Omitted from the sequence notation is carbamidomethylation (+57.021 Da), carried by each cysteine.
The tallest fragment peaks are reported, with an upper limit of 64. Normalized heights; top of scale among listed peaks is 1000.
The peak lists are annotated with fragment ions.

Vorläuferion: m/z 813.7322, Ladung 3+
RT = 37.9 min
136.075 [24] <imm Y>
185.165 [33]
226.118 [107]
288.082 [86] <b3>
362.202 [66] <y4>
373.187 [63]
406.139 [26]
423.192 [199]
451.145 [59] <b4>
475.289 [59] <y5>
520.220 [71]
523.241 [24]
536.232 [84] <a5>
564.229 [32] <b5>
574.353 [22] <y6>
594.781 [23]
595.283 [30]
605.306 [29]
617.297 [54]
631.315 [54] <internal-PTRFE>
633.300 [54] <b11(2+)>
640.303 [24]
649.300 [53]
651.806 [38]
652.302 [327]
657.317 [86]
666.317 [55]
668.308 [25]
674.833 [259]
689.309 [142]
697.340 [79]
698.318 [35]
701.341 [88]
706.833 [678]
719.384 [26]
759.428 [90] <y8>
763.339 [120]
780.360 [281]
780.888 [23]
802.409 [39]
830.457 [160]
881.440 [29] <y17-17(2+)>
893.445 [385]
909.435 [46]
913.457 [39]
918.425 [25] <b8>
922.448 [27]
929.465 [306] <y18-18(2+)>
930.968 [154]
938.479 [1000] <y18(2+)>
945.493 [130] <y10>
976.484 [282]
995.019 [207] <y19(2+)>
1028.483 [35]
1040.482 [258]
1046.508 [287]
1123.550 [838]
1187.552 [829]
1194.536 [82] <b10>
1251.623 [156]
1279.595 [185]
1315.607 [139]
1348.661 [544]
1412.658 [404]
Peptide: N[Deamidated]GDYLPTRFEAQTDAANVISGAK
P(correct): 95%
Chemical formula: C105H163N29O38; Intensity explained: 24%; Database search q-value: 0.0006; Observed mass: 2438.175 Da; Residues the ladder does not order: N1-D3, P6-R8, F9-E10, Q12-T13, D14-A15, A16-N17, S20-K23

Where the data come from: Organism: Polytomella sp. SAG 198.80. The sample: strain: SAG 198.80; material: cells; medium: HBP medium with butyrate (1 gC/L); time: exponential growth phase. The sample was digested using trypsin. Data were collected on Q Exactive HF.